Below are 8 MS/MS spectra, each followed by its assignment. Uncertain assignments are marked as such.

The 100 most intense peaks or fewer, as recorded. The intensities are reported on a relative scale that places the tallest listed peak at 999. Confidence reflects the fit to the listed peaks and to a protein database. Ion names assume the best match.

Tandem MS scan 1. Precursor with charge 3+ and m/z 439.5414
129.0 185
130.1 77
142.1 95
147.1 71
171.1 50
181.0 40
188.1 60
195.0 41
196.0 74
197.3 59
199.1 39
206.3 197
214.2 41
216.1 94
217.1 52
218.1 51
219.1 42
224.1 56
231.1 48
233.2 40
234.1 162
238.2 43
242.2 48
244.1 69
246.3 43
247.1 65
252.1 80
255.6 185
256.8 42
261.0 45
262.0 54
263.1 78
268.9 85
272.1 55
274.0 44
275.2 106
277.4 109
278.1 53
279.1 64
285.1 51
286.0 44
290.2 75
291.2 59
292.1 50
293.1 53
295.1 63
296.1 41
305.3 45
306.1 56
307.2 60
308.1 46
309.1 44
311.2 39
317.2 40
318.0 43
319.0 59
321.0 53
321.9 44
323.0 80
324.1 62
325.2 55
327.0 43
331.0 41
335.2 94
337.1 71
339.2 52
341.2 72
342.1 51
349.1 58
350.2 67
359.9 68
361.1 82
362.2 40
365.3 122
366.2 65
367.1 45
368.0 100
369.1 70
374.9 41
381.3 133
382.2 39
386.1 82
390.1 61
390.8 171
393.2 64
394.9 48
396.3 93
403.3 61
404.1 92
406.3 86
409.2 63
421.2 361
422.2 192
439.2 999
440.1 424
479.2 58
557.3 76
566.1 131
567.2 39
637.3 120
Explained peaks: 422.2 is y4; 129.0 is y1-H2O; 234.1 is y2; 566.1 is y6; 637.3 is y7; 335.2 is y3; 216.1 is b2 or y2-H2O; 386.1 is b4-H3PO4; 147.1 is y1; 188.1 is a2; 479.2 is y5; 567.2 is y6 isotope
Putative peptide: SKTS(ph)PVASGSTSK
Confidence in the match: 65%
Other contenders: S(ph)KTSPVASGSTSK 25%; SKT(ph)SPVASGSTSK 5%
The doubt is over which residue is modified.

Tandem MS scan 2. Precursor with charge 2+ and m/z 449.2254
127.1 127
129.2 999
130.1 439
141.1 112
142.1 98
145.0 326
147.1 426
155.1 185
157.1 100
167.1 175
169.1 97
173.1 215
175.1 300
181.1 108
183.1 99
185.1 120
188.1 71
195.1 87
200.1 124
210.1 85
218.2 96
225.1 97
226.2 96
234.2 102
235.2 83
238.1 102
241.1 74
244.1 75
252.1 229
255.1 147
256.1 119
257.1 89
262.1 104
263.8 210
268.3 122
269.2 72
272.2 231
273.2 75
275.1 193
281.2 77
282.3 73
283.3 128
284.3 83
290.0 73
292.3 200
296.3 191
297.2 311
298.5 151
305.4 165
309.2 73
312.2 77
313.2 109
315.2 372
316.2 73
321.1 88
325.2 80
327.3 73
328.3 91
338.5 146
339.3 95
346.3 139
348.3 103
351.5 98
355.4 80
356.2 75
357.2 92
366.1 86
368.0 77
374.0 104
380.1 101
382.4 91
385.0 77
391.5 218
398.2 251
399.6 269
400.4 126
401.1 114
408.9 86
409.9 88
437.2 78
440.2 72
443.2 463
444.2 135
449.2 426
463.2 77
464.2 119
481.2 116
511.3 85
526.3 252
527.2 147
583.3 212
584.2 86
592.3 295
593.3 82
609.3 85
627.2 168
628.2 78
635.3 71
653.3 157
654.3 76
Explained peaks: 443.2 is y4; 147.1 is y1; 145.0 is a2; 526.3 is y5-H3PO4; 173.1 is b2; 275.1 is y2; 155.1 is b2-H2O; 653.3 is b7-H3PO4; 346.3 is y3; 444.2 is y4 isotope; 357.2 is b4-H3PO4; 437.2 is b4-H2O; 654.3 is b7-H3PO4 isotope; 327.3 is b7-H3PO4++; 440.2 is parent-H2O++
Putative peptide: ATTT(ph)PAKK
Confidence in the match: 95%

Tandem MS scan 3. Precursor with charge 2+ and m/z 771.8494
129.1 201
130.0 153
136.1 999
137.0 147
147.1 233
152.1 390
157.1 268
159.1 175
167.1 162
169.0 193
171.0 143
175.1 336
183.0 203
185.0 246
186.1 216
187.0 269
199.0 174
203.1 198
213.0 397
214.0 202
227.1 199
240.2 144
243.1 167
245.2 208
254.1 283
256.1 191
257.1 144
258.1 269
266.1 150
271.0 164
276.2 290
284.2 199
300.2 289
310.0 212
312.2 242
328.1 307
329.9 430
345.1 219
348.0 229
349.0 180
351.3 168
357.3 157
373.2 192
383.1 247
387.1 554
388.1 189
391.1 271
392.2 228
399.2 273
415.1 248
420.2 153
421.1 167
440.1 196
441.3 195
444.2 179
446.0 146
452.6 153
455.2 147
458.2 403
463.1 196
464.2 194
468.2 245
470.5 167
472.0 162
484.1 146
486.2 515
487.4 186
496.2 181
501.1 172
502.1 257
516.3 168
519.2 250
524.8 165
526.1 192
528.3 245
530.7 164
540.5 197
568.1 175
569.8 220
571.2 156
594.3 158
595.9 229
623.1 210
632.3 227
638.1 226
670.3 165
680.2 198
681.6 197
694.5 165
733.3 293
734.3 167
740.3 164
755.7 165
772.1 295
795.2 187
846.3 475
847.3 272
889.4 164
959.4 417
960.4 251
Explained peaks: 387.1 is b4-H3PO4; 486.2 is b5-H3PO4; 846.3 is y7; 959.4 is y8; 175.1 is a2; 733.3 is y6; 276.2 is y2; 847.3 is y7 isotope; 391.1 is y3; 502.1 is y4-NH3; 960.4 is y8 isotope; 519.2 is y4; 185.0 is b2-H2O; 147.1 is y1; 632.3 is y5; 203.1 is b2; 388.1 is b4-H3PO4 isotope; 501.1 is y4-H2O; 734.3 is y6 isotope
Putative peptide: DSDS(ph)VILTLQDEK
Confidence in the match: 80%
Other contenders: DS(ph)DSVILTLQDEK 20%
The doubt is over which residue is modified.

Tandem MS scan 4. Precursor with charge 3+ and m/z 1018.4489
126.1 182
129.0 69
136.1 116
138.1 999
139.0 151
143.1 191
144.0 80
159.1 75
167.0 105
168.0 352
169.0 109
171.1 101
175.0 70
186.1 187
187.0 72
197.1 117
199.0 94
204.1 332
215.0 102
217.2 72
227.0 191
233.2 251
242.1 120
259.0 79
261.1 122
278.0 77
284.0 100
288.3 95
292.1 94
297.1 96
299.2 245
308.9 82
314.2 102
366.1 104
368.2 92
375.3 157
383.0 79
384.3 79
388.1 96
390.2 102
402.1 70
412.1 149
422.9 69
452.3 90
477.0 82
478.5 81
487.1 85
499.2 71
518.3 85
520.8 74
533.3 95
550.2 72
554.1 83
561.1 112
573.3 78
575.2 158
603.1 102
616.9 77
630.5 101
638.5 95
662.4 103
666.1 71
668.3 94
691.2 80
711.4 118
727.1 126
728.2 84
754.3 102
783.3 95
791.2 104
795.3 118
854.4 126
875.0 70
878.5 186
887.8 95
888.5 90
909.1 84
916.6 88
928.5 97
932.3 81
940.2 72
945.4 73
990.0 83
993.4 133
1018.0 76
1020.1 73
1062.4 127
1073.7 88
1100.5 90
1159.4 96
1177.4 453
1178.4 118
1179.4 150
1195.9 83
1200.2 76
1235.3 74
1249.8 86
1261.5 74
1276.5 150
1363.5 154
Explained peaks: none
Putative peptide: no peptide assigned

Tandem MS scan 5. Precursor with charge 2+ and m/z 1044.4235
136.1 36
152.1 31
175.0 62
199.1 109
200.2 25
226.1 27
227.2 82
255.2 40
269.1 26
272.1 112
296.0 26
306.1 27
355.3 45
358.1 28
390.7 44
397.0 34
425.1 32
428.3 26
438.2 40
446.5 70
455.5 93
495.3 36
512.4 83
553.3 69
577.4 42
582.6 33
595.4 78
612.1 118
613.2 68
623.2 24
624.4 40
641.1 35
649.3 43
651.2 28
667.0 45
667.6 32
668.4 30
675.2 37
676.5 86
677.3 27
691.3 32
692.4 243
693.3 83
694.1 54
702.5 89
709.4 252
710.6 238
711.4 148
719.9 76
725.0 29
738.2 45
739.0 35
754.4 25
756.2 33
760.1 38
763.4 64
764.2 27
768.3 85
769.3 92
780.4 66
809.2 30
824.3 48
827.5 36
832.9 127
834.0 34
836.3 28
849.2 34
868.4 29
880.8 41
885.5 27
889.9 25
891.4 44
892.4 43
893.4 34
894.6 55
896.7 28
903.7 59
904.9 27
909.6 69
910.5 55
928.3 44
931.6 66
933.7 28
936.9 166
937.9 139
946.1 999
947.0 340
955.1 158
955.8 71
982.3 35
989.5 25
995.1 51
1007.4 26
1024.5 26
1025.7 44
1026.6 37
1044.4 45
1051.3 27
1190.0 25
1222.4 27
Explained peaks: none
Putative peptide: unassigned

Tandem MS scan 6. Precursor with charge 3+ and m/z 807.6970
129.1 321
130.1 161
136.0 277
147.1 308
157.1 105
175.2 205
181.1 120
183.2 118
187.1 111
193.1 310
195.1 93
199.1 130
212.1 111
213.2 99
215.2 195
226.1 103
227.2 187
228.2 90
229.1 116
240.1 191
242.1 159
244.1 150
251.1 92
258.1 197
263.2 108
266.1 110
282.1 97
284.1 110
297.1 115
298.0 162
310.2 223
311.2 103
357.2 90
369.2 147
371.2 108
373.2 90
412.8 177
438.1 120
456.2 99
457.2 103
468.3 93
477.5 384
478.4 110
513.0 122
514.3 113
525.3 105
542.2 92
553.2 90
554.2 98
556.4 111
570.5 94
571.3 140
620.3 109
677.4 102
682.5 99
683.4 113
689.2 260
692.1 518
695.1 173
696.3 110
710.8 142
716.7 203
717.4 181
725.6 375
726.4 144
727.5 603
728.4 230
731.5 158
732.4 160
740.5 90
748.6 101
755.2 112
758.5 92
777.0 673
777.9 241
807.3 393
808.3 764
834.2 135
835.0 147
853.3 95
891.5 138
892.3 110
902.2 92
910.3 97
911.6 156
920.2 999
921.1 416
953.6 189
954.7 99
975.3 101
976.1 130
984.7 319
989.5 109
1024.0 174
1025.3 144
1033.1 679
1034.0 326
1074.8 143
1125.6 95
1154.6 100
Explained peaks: none
Putative peptide: not identified

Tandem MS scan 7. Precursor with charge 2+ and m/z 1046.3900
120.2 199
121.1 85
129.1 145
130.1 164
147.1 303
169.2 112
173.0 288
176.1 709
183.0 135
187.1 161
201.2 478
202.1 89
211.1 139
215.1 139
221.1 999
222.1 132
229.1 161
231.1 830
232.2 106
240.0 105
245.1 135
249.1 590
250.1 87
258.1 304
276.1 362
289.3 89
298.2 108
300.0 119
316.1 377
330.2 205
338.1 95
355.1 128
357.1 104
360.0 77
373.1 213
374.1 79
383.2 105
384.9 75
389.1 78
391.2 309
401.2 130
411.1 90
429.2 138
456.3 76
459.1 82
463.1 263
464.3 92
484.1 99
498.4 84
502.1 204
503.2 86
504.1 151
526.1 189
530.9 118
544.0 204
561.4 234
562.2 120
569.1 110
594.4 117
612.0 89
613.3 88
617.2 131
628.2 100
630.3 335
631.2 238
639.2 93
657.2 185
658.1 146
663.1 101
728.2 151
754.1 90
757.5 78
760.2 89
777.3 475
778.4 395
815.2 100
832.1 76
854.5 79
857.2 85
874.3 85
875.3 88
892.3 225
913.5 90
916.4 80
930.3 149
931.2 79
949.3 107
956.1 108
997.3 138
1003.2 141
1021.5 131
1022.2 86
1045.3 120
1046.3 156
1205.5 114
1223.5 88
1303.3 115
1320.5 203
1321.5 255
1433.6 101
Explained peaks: 221.1 is a2; 231.1 is b2-H2O; 249.1 is b2; 777.3 is y7-H3PO4; 276.1 is y2; 630.3 is y6-H3PO4; 391.2 is y3; 258.1 is y2-H2O; 147.1 is y1; 463.1 is b4; 561.4 is y5; 892.3 is y8-H3PO4; 330.2 is b3-H2O; 130.1 is y1-NH3; 728.2 is y6; 129.1 is y1-H2O; 1021.5 is y9-H3PO4; 815.2 is y13++; 464.3 is b4 isotope; 875.3 is y7 or b8-H3PO4
Putative peptide: FTVDLDS(ph)DEDFS(ph)GLDEK
Confidence in the match: 90%
Other contenders: FT(ph)VDLDSDEDFS(ph)GLDEK 10%
The doubt is over which residue is modified.

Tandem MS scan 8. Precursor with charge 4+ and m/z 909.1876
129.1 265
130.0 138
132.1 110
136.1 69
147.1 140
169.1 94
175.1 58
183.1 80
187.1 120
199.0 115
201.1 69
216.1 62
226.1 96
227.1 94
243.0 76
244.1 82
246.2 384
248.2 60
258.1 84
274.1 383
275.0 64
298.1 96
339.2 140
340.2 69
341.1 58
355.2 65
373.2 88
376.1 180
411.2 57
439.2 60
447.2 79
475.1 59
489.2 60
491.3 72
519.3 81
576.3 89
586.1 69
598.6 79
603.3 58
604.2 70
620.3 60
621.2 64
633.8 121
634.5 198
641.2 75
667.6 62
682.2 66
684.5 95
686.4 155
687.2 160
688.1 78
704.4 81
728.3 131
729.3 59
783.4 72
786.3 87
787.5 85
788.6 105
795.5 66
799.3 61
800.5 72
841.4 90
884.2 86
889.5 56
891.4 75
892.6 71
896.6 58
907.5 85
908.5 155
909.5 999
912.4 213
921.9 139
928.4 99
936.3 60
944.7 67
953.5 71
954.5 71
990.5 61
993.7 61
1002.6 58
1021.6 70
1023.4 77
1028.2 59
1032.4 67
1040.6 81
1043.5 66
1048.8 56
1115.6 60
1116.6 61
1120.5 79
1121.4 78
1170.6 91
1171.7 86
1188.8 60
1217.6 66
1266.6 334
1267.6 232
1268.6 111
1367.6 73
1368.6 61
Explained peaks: none
Putative peptide: no peptide assigned

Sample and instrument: Species: Mus musculus. Spectra were acquired on Orbitrap Fusion Lumos. The fragment scans are low resolution (about ±0.5 m/z).